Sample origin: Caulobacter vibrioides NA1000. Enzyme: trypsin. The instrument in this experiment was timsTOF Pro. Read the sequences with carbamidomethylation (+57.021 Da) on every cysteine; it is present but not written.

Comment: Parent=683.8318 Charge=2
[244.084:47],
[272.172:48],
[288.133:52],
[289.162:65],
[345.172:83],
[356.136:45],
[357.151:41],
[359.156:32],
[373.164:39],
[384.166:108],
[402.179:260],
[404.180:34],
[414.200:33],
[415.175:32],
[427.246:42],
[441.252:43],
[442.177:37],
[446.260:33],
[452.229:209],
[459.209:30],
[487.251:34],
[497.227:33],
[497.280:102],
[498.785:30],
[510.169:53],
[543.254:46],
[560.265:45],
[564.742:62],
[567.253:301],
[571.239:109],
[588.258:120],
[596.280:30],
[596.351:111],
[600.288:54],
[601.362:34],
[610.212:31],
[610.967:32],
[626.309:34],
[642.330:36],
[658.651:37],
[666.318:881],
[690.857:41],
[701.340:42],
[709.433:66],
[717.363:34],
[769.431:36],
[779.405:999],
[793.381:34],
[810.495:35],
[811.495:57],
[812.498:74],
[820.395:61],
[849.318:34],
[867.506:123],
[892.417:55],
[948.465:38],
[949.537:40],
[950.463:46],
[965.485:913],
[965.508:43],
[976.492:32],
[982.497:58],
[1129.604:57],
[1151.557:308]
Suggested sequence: NTWWIVDYNR
Match confidence: 0.99
Mods: none
Elemental formula: C64H87N17O17
Monoisotopic mass: 1365.6466 Da
Bonds covered: 7 of 9
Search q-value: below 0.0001
Taxon: Caulobacter vibrioides
Order not shown by the fragments: N1-T2, N9-R10
Fragment ions:
| m/z | ion |
|---|---|
| 288.13 | internal-TW |
| 289.16 | y2 |
| 345.17 | internal-WW-28 |
| 373.16 | internal-WW |
| 384.17 | b3-18 |
| 402.18 | b3 |
| 452.23 | y3 |
| 560.27 | a4 |
| 567.25 | y4 |
| 588.26 | b4 |
| 666.32 | y5 |
| 701.34 | b5 |
| 779.41 | y6 |
| 948.47 | y7-17 |
| 965.49 | y7 |
| 1151.56 | y8 |